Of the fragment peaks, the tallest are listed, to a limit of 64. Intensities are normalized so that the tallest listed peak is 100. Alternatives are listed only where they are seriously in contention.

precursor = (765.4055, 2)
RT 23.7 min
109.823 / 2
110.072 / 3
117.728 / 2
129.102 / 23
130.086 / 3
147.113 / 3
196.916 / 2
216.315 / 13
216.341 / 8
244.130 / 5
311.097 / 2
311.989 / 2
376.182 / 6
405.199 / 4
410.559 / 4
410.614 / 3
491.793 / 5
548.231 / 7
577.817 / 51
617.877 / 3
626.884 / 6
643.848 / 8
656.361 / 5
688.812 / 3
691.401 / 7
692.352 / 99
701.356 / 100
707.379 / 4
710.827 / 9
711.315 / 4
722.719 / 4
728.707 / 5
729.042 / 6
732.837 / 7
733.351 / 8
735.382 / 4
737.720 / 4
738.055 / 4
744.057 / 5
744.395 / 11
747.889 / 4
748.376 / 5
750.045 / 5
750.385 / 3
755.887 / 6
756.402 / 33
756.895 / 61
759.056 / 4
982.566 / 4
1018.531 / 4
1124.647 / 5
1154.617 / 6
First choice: SGVVRVRVEGDNDK (90%)
Formula: C62H108N22O23
Calculated mass: 1528.7958 Da
Precursor mass error: +0.4 ppm
Intensity explained: 52%
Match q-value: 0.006
From protein: RNA-binding protein FXR2 (Fxr2, Q9WVR4)
Position in protein: 321-334
Taxon: Mus musculus
Residues the ladder does not order: S1-V3, V4-E9, G10-D11, N12-D13
Peak assignments:
  147.113 y1
  376.182 y3
  548.231 y5
  643.848 y11²⁺
  244.130 b3
  491.793 b9²⁺
  1154.617 b11
  577.817 b11²⁺
  692.352 b13²⁺
  129.102 y1-H2O
  130.086 y1-NH3
  756.402 precursor-H2O²⁺
  756.895 precursor-NH3²⁺

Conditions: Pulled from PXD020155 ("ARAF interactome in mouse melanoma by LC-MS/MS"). The sample analysed here came from Mus musculus. The sample: strain: NRAS-mutated mouse melanoma cells; material: cultured melanoma cells; medium: HAM F-12 with 10% fetal bovine serum; extract: anti-ARAF immunoprecipitation, on-bead tryptic digest. Proteolysis was carried out with trypsin. Mass spectrometer Q Exactive HF-X, fragmentation HCD.